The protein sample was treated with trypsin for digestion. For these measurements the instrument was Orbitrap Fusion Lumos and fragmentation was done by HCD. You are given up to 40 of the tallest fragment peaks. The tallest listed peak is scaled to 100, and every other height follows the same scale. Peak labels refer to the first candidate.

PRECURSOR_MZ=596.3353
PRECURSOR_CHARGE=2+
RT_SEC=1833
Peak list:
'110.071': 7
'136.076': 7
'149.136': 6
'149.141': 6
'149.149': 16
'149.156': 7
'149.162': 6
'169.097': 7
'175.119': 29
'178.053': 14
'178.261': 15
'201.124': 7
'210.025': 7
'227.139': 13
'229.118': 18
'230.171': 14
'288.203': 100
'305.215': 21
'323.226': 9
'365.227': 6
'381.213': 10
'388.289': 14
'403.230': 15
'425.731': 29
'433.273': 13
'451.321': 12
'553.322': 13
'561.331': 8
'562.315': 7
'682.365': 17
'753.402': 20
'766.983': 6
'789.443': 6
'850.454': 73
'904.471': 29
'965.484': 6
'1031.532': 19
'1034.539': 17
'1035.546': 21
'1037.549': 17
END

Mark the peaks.
175.119 [y1], 288.203 [y2], 403.230 [y3], 433.273 [b1], 561.331 [b2], 789.443 [b4], 904.471 [b5], 305.215 [cleaved tag]

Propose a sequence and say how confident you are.
[TMTpro]-QQLDDLR
How sure: high, 90%
Not ruled out: [TMTpro]-QQLDDIR (very low, 10%)
Mass alone cannot separate the I and L versions.

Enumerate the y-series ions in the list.
y1, y2 and y3.

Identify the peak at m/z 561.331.
The ion at m/z 561.331 is b2, corresponding to the first 2 residues (QQ), charge 1+.